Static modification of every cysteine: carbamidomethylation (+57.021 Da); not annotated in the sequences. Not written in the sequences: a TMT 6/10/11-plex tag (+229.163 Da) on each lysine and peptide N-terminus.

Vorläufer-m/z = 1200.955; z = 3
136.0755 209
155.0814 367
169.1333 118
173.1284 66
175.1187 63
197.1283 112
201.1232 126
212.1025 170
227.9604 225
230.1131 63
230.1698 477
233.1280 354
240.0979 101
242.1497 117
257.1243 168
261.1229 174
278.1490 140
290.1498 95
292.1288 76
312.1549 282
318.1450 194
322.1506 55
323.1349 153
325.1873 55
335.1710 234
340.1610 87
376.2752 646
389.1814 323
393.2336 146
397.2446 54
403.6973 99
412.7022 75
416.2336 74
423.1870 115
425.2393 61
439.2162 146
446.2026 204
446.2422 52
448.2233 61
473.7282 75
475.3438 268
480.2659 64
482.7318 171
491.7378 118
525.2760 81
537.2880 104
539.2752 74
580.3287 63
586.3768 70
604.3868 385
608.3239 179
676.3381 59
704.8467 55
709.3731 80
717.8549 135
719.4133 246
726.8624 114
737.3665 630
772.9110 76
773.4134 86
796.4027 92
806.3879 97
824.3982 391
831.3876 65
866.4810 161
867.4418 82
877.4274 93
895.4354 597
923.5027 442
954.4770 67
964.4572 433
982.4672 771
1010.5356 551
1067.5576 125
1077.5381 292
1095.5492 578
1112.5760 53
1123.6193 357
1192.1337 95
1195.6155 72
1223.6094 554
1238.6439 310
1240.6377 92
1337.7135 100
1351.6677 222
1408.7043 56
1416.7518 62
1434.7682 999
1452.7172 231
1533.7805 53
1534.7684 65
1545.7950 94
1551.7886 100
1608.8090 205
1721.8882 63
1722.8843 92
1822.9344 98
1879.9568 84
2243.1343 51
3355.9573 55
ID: YSGAESASLQQTVGLGPYQPVDLSGFDEVK (very strong, 99%)
Mods: only the fixed ones; Theoretical neutral mass: 3599.8401 Da; Matched intensity: 83%; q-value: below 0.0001; From protein: Tiggrin (Tig, Q9VMD9); Protein positions: 139-168; Protein's organism: Drosophila melanogaster; Residues whose order the peaks leave open: P17-Q19
Peak assignments: {"136.0755": "imm(Y)", "155.0814": "internal GP", "169.1333": "internal PV-28", "173.1284": "internal SL-28", "197.1283": "internal PV", "201.1232": "internal SL", "212.1025": "internal QT-18", "230.1131": "internal QT", "230.1698": "cleaved tag", "233.1280": "internal PY-28", "242.1497": "internal LQ", "257.1243": "internal QQ", "261.1229": "internal PY", "292.1288": "internal YQ", "312.1549": "internal PVD", "318.1450": "internal GPY", "325.1873": "internal QPV", "376.2752": "y1", "389.1814": "internal PYQ", "393.2336": "b1", "425.2393": "internal PVDL", "446.2026": "internal GPYQ", "475.3438": "y2", "480.2659": "b2", "537.2880": "b3", "580.3287": "a4", "586.3768": "y3-18", "604.3868": "y3", "608.3239": "b4", "709.3731": "y11-17^2+", "719.4133": "y4", "737.3665": "b5", "772.9110": "y12-18^2+", "773.4134": "y12-18^2+ M+1", "796.4027": "a6", "806.3879": "b6-18", "824.3982": "b6", "866.4810": "y5", "867.4418": "a7", "877.4274": "b7-18", "895.4354": "b7", "923.5027": "y6", "954.4770": "a8", "964.4572": "b8-18", "982.4672": "b8", "1010.5356": "y7", "1067.5576": "a9", "1077.5381": "b9-18", "1095.5492": "b9", "1123.6193": "y8", "1195.6155": "a10", "1223.6094": "b10", "1238.6439": "y9", "1337.7135": "y10", "1351.6677": "b11", "1416.7518": "y11-18", "1434.7682": "y11", "1452.7172": "b12", "1533.7805": "b13-18", "1534.7684": "b13-17", "1545.7950": "y12-17", "1551.7886": "b13", "1608.8090": "b14", "1721.8882": "b15", "1722.8843": "b15 M+1", "1822.9344": "y14", "1879.9568": "y15"}

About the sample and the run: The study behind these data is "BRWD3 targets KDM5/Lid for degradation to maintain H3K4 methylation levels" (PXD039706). The specimen is from Drosophila melanogaster. The sample: material: embryos; time: 18-24 h after egg laying; extract: anti-HA immunoprecipitation; mixed conditions: BRWD3-HA IP and Oregon-R control IP, 3 replicates each. The protease here was trypsin. Fragmentation: HCD; instrument: Orbitrap Fusion.